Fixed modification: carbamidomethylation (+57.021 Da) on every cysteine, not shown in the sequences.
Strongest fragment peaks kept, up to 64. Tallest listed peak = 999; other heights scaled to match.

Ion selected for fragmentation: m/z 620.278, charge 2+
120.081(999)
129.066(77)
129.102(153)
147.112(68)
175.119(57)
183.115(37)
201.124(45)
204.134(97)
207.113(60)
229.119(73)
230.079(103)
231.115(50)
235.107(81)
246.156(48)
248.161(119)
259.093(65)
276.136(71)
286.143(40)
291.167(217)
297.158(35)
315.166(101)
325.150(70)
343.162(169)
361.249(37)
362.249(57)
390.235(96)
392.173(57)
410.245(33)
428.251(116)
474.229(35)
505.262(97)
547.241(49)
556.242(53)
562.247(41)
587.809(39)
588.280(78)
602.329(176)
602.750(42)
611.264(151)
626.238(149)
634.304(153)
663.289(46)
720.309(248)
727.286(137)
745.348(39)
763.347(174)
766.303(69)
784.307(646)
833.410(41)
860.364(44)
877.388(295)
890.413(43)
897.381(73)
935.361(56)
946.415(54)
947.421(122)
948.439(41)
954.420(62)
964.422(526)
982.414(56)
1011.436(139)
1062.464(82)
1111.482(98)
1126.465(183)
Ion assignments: [(147.112, "y1+ +K"), (204.134, "y2+ +G"), (291.167, "y3+ +S"), (390.235, "y4+ +V"), (505.262, "y5+ +D"), (634.304, "y6+ +E"), (763.347, "y7+ +E"), (877.388, "y8+ +N"), (964.422, "y9+ +S"), (1111.482, "y10+ +F"), (129.066, "b2+ +GA"), (276.136, "b3+ +F"), (129.102, "y1-H2O+"), (860.364, "y8-NH3+"), (946.415, "y9-H2O+"), (547.241, "y10-H2O++"), (207.113, "FS-CO internal"), (235.107, "FS internal"), (259.093, "EE internal"), (120.081, "imm F")]
First choice: GAFSNEEDVSGK
Estimated confidence: 99%
Other possibilities: none
Molecular formula: C51H78N14O22
Intensity explained: 46%
Bonds covered: 10 of 11
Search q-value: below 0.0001
Protein: Microsomal glutathione S-transferase 1 (MGST1, A0A2U9BAV4)
Location: 39-50
Neutral mass: 1238.541 Da
Order not shown by the fragments: G1-A2

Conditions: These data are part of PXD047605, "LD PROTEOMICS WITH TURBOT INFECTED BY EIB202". organism=Scophthalmus maximus. Conditions of this sample: material: liver lipid droplets; time: 48 hours post-injection; treatment: PBS injection (control). Digestion was done with trypsin. MS instrument: Q Exactive HF | fragmentation: HCD.